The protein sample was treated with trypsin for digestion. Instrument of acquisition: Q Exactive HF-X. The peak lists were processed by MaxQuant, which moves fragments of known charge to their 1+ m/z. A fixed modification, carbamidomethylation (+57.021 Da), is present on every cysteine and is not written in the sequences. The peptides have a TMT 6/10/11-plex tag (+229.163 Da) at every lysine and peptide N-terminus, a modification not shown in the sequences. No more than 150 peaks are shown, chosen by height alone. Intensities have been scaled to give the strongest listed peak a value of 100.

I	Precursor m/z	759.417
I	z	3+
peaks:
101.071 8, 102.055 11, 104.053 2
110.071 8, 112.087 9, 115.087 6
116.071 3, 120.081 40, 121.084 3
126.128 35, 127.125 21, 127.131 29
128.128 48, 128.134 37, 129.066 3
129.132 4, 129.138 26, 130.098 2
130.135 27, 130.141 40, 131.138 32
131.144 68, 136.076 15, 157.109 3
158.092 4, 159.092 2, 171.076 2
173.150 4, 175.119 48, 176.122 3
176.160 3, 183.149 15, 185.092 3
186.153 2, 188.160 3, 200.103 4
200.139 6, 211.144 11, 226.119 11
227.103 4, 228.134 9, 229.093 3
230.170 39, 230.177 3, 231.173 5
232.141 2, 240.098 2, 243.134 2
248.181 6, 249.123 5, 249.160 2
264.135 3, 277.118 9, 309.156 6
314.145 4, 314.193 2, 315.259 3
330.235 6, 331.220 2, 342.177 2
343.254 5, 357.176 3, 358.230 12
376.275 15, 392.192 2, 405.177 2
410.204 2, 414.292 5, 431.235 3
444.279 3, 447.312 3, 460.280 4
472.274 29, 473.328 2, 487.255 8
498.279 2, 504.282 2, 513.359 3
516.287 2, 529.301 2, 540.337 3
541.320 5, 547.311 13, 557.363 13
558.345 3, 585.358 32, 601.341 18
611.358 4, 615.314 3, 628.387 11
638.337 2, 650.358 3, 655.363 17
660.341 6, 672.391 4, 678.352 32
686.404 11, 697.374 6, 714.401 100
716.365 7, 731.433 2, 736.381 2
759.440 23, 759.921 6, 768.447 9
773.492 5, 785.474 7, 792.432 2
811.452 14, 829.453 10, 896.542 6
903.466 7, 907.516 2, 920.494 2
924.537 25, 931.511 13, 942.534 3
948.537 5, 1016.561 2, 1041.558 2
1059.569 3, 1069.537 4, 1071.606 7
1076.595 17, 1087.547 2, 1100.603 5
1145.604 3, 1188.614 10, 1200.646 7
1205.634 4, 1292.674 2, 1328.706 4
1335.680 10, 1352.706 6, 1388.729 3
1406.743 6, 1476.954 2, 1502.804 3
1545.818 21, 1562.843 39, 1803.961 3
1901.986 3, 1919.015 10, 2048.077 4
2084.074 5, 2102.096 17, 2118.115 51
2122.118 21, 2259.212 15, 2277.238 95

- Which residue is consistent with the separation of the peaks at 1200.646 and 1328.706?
  The distance between the peaks is 128.060, which fits the residue mass of glutamine (Q), 128.059.

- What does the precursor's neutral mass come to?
  2275.229 Da, obtained as 3 × (m/z − 1.00728).

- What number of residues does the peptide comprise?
  16 residues in total.

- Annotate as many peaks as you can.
    714.401 b4
  131.144 tag reporter
  175.119 y1
  128.128 tag reporter
  120.081 Imm-F
  130.141 tag reporter
  1562.843 y12
  230.170 tag ion
  128.134 tag reporter
  126.128 tag reporter
  585.358 b3
  131.138 tag reporter
  127.131 tag reporter
  472.274 b2
  130.135 tag reporter
  129.138 tag reporter
  924.537 b6
  127.125 tag reporter
  1545.818 y12-NH3
  655.363 y5-NH3
  1076.595 y8
  183.149 int. PL-CO
  136.076 Imm-Y
  811.452 b5
  557.363 a3
  931.511 y7-NH3
  358.230 b1
  686.404 a4
  102.055 Imm-E
  211.144 int. PL
  1188.614 y9-NH3
  1919.015 y15
  1335.680 y10-NH3
  768.447 y6-NH3
  112.087 Imm-R-NH3
  277.118 int. FE
  228.134 int. NL
  101.071 Imm-Q
  487.255 int. EPLF
  1200.646 b8
  785.474 y6
  1071.606 b7
  1352.706 y10
  200.139 int. NL-CO
  896.542 a6
  697.374 b4-NH3
  330.235 a1
  541.320 y4-NH3
  948.537 y7
  231.173 tag ion M+1
  249.123 int. FE-CO
  129.132 tag reporter
  1205.634 y9
  158.092 y1-NH3
  1328.706 b9
  672.391 y5
  227.103 int. EP
  615.314 int. PLFEQ
  1901.986 y15-NH3
  176.122 y1 M+1
  357.176 int. NLE
  540.337 y4-H2O
  1059.569 y8-NH3
  558.345 y4
  121.084 Imm-F M+1
  157.109 y1-H2O
  444.279 a2
  229.093 int. NN
  405.177 int. FEQ
  331.220 y2
  243.134 int. LE
  907.516 b6-NH3
  314.193 y2-NH3
  498.279 int. NNLR
  342.177 int. INN

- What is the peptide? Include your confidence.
  QNLEPLFEQYINNLRR
Certainty: very strong, 99%
Runners-up: none close